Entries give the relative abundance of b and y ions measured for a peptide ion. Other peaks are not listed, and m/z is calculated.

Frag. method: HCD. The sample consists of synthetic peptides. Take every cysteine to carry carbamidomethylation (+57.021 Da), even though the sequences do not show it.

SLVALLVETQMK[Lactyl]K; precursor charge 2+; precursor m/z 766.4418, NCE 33
147.113  30.5 "y1"
201.123  90.5 "b2"
300.192  68.6 "b3"
347.229  50.3 "y2"
371.229  64.2 "b4"
478.269  36.2 "y3"
484.313  32.7 "b5"
597.397  11.9 "b6"
606.328  11.3 "y4"
707.376  44.1 "y5"
836.418  53.2 "y6"
935.487  100.0 "y7"
1048.571  74.4 "y8"
1161.655  32.4 "y9"
1232.692  36.6 "y10"

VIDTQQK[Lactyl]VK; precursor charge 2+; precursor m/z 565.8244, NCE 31
147.113  15.6 "y1"
213.160  31.4 "b2"
246.181  5.1 "y2"
328.187  7.2 "b3"
351.711  0.5 "y5(2+)"
402.235  1.8 "y6(2+)"
429.234  2.3 "b4"
446.297  10.6 "y3"
459.748  1.0 "y7(2+)"
574.356  10.2 "y4"
685.352  1.9 "b6"
702.414  9.7 "y5"
803.462  23.5 "y6"
885.468  4.1 "b7"
918.489  100.0 "y7"
984.536  1.3 "b8"
1031.573  11.3 "y8"

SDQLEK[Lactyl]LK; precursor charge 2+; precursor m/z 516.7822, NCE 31
147.113  29.6 "y1"
203.066  10.9 "b2"
260.197  23.9 "y2"
295.181  0.2 "y4(2+)"
331.125  7.2 "b3"
351.723  2.4 "y5(2+)"
387.187  2.0 "b6(2+)"
415.753  1.9 "y6(2+)"
444.209  0.5 "b4"
460.313  35.3 "y3"
589.356  69.2 "y4"
702.440  100.0 "y5"
830.498  5.4 "y6"
886.452  0.5 "b7"
945.525  2.3 "y7"

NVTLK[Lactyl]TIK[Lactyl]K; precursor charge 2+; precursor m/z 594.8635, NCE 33
147.113  9.4 "y1"
214.119  29.1 "b2"
315.166  9.9 "b3"
347.229  36.4 "y2"
381.242  3.3 "y5(2+)"
428.250  1.3 "b4"
437.784  3.8 "y6(2+)"
460.313  13.5 "y3"
488.308  2.6 "y7(2+)"
561.361  31.0 "y4"
628.366  0.6 "b5"
761.477  49.3 "y5"
842.498  0.5 "b7"
874.561  32.5 "y6"
975.608  100.0 "y7"
1074.677  1.5 "y8"

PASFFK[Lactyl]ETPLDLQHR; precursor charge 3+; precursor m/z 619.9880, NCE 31
156.593  1.8 "y2(2+)"
169.097  31.6 "b2"
175.119  30.9 "y1"
220.622  0.2 "y3(2+)"
256.129  18.2 "b3"
277.164  5.1 "y4(2+)"
312.178  25.2 "y2"
334.677  1.9 "y5(2+)"
375.695  12.0 "b6(2+)"
391.219  8.8 "y6(2+)"
403.198  14.4 "b4"
439.746  36.8 "y7(2+)"
440.236  33.5 "y3"
490.270  15.6 "y8(2+)"
490.740  9.4 "b8(2+)"
539.266  5.2 "b9(2+)"
550.266  9.4 "b5"
553.320  33.2 "y4"
554.791  0.3 "y9(2+)"
653.322  0.4 "b11(2+)"
654.849  2.3 "y10(2+)"
668.347  39.8 "y5"
728.383  1.6 "y11(2+)"
750.382  13.2 "b6"
773.893  2.0 "b13(2+)"
781.432  18.5 "y6"
878.484  100.0 "y7"
879.425  6.8 "b7"
880.952  2.5 "y14(2+)"
979.532  14.9 "y8"
1108.575  9.7 "y9"
1305.636  0.6 "b11"
1308.691  1.5 "y10"

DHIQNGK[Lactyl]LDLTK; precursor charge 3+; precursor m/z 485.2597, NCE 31
127.050  0.9 "b2(2+)"
147.113  97.7 "y1"
181.126  1.3 "y3(2+)"
247.622  1.5 "b4(2+)"
248.160  48.4 "y2"
253.093  51.9 "b2"
295.181  8.7 "y5(2+)"
304.643  2.2 "b5(2+)"
333.154  9.5 "b6(2+)"
361.245  33.0 "y3"
366.177  48.7 "b3"
395.239  5.0 "y6(2+)"
433.212  3.5 "b7(2+)"
476.271  91.5 "y4"
489.754  1.7 "b8(2+)"
494.236  28.1 "b4"
547.267  2.3 "b9(2+)"
589.356  100.0 "y5"
601.343  1.4 "y10(2+)"
608.279  7.3 "b5"
654.333  6.5 "b11(2+)"
665.300  51.9 "b6"
789.472  11.5 "y6"
846.493  10.7 "y7"
865.416  12.5 "b7"
1206.611  0.5 "b10"

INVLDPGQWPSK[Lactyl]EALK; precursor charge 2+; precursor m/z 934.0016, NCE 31
147.113  16.0 "y1"
228.134  100.0 "b2"
260.197  2.6 "y2"
327.203  70.9 "b3"
331.234  2.1 "y3"
440.287  5.2 "b4"
460.277  2.3 "y4"
555.314  7.2 "b5"
656.848  9.2 "y11(2+)"
714.362  1.5 "y12(2+)"
747.425  0.3 "y6"
837.446  4.0 "b8"
844.477  44.2 "y7"
1023.526  0.4 "b9"
1030.557  15.4 "y8"
1215.637  6.1 "y10"
1312.690  55.9 "y11"
1427.717  10.5 "y12"
1536.769  2.4 "b13"
1540.801  2.6 "y13"